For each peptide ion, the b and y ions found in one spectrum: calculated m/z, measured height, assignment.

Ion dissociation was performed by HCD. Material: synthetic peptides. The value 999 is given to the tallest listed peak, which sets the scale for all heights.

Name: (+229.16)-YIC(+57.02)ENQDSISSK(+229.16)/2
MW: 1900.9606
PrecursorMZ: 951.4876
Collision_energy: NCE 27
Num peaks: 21
376.276 230 y1+
393.234 539 b1+
463.308 240 y2+
506.318 539 b2+
550.340 559 y3+
663.424 90 y4+
666.348 140 b3+
750.456 999 y5+
795.391 240 b4+
865.483 200 y6+
909.434 160 b5+
993.541 110 y7+
1037.492 120 b6+
1107.584 210 y8+
1152.519 639 b7+
1236.627 130 y9+
1239.551 80 b8+
1352.635 160 b9+
1396.658 330 y10+
1439.667 70 b10+
1509.742 150 y11+

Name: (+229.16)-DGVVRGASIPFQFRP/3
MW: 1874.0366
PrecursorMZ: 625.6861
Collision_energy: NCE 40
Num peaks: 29
116.071 230 y1+
272.172 70 y2+
345.197 250 b1+
378.732 220 b5++
396.214 150 y6++
402.219 140 b2+
407.243 50 b6++
419.240 110 y3+
442.761 40 b7++
486.277 460 b8++
501.287 500 b3+
542.819 989 b9++
547.299 160 y4+
591.346 280 b10++
600.355 310 b4+
664.880 470 b11++
694.367 320 y5+
728.909 400 b12++
737.420 30 y13++
765.931 619 y14++
791.420 999 y6+
802.443 120 b13++
904.504 100 y7+
971.547 50 b8+
991.536 110 y8+
1062.573 60 y9+
1084.631 110 b9+
1119.595 300 y10+
1328.752 40 b11+

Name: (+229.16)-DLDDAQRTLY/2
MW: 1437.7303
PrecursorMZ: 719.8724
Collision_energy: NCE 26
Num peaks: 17
182.081 10 y1+
295.165 30 y2+
345.197 170 b1+
458.281 60 b2+
522.270 230 b7++
552.314 30 y4+
572.793 160 b8++
573.308 529 b3+
629.335 390 b9++
680.373 40 y5+
688.335 929 b4+
751.410 999 y6+
759.372 110 b5+
866.437 579 y7+
887.431 110 b6+
981.464 100 y8+
1094.548 240 y9+

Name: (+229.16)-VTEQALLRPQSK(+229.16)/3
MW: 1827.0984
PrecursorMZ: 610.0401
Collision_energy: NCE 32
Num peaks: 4
570.851 666 b8++
635.396 333 y9++
688.419 999 y4+
750.441 666 y11++

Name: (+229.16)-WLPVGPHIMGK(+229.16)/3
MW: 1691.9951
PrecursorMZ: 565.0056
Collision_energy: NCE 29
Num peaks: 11
433.297 40 y2+
456.270 20 y6++
484.781 10 y7++
508.798 130 b7++
529.334 10 b2+
564.338 120 y3+
565.340 999 b8++
630.860 20 b9++
677.422 40 y4+
725.455 10 b4+
782.476 30 b5+

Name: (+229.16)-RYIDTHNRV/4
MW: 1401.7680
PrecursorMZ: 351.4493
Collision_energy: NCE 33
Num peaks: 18
193.639 100 b1++
263.148 260 y4++
274.187 40 y2+
275.171 80 b2++
313.672 130 y5++
331.713 70 b3++
339.189 10 b6+++
377.203 20 b7+++
386.271 30 b1+
388.230 490 y3+
389.226 999 b4++
439.750 90 b5++
508.280 20 b6++
525.289 100 y4+
549.335 10 b2+
626.337 20 y5+
662.419 20 b3+
741.364 10 y6+

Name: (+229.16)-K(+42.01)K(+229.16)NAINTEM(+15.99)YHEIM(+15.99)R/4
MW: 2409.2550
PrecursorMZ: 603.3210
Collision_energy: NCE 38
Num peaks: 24
175.119 250 y1+
291.197 60 b3+++
314.876 120 b4+++
322.154 50 y2+
351.174 280 y5++
352.571 30 b5+++
379.270 60 b2++
400.276 130 b1+
424.268 110 b7+++
432.705 80 y6++
435.238 120 y3+
436.292 270 b3++
471.810 719 b4++
506.223 40 y7++
528.352 719 b5++
564.281 270 y4+
585.374 999 b6++
616.334 70 b11+++
635.898 490 b7++
659.349 70 b12+++
700.419 879 b8++
773.937 250 b9++
855.468 60 b10++
864.403 80 y6+

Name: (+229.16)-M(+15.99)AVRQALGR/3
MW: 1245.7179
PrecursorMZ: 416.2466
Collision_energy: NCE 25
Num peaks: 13
175.119 15 y1+
232.140 5 y2+
345.224 5 y3+
352.210 9 b4++
377.206 4 b1+
416.239 999 b5++
435.767 14 y8++
448.243 7 b2+
451.758 4 b6++
508.300 7 b7++
536.810 9 b8++
544.320 13 y5+
547.311 8 b3+

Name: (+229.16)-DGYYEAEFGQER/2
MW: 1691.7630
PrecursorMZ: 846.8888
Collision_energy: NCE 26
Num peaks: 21
175.119 649 y1+
304.162 60 y2+
345.197 999 b1+
402.219 130 b2+
489.242 110 y4+
565.282 410 b3+
636.310 749 y5+
728.345 240 b4+
765.353 110 y6+
836.390 569 y7+
857.388 599 b5+
928.425 250 b6+
965.432 230 y8+
1057.468 819 b7+
1128.496 260 y9+
1204.536 210 b8+
1261.557 110 b9+
1291.559 90 y10+
1348.580 809 y11+
1389.616 100 b10+
1518.659 280 b11+

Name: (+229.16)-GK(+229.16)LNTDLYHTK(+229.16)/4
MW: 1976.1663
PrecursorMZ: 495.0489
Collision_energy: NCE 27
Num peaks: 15
307.695 420 y3++
376.276 180 y1+
389.226 70 y4++
436.292 30 b4++
445.768 260 y5++
477.323 639 y2+
486.816 30 b5++
500.957 270 b9+++
534.640 130 b10+++
544.329 999 b6++
600.871 619 b7++
614.382 180 y3+
682.403 699 b8++
750.932 10 b9++
777.446 10 y4+